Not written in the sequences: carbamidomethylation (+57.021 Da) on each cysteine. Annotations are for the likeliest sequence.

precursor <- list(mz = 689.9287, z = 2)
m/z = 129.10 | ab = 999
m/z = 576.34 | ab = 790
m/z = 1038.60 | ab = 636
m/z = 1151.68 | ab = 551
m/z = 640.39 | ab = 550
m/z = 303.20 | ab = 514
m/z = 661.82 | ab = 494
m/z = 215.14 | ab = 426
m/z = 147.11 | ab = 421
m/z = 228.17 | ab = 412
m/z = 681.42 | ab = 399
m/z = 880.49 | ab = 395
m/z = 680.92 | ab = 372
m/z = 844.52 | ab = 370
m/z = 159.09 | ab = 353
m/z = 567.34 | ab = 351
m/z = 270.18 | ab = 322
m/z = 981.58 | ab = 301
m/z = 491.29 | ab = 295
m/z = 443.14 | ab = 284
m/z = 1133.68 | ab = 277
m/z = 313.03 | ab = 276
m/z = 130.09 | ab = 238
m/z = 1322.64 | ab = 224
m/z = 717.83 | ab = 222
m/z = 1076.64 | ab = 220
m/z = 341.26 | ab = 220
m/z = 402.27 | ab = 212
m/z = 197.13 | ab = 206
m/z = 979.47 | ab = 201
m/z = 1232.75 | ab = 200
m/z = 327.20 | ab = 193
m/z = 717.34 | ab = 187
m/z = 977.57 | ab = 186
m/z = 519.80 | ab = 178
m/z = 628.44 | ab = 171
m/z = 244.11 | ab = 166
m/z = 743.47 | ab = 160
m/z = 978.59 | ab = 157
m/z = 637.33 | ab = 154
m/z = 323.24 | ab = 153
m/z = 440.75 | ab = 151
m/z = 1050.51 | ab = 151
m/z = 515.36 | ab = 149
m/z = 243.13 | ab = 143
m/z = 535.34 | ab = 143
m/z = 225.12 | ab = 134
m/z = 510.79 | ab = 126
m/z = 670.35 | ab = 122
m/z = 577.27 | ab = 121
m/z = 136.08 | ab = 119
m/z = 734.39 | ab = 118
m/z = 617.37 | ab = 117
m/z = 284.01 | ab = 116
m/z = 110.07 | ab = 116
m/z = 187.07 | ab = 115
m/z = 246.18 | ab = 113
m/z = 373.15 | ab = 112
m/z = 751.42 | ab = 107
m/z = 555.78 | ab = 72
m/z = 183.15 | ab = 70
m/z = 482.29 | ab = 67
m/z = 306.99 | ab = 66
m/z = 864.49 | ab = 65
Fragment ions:
147.11: y1+
246.18: y2+
303.20: y3+
402.27: y4+
515.36: y5+
628.44: y6+
743.47: y7+
844.52: y8+
981.58: y9+
491.29: y9++
1038.60: y10+
519.80: y10++
1151.68: y11+
576.34: y11++
640.39: y12++
228.17: b2+
341.26: b3+
535.34: b5+
751.42: b7+
864.49: b8+
1076.64: b10+
567.34: b11++
1232.75: b12+
129.10: y1-H2O+
130.09: y1-NH3+
482.29: y9-H2O++
510.79: y10-H2O++
323.24: b3-H2O+
734.39: b7-NH3+
680.92: precursor-H2O++
270.18: int. LVG
110.07: Imm-H
681.42: precursor-H2O++ M+1
Rank 1: VKLGHTDILVGVK - near certain
Chemical formula: C63H111N17O17; Monoisotopic mass: 1377.8344 Da; Mass error: +6.1 ppm; Explained intensity: 63%; Cleavages seen: 12 of 12; Protein match: Exosome complex component RRP42 (EXOSC7, Q15024); Position in protein: 51-63; Order not shown by the fragments: none

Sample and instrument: Organism: Homo sapiens. The proteins had been digested by trypsin. Ions fragmented via HCD.